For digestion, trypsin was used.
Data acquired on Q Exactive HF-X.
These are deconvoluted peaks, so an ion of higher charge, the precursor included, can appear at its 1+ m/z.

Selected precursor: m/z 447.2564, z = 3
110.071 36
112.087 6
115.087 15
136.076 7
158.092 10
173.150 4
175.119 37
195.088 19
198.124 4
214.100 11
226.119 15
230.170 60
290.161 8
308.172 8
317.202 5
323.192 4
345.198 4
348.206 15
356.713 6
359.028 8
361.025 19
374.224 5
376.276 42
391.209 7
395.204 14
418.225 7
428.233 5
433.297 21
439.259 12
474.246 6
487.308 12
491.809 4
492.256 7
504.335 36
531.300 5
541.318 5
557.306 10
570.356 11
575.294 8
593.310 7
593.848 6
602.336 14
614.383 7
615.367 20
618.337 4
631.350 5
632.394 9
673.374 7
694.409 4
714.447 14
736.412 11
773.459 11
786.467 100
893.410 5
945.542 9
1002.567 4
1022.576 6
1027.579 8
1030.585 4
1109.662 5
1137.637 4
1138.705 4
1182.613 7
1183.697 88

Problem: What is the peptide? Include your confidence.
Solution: HGLTTTPQQK(tmt) (confident, 99%)

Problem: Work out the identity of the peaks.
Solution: 376.276 y1; 504.335 y2; 632.394 y3; 195.088 b2; 308.172 b3; 487.308 y2-NH3; 614.383 y3-H2O; 615.367 y3-NH3; 356.713 y4-NH3++; 290.161 b3-H2O; 391.209 b4-H2O; 492.256 b5-H2O; 593.310 b6-H2O; 110.071 immonium H; 230.170 intact tag

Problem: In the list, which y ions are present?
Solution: y1, y2 and y3.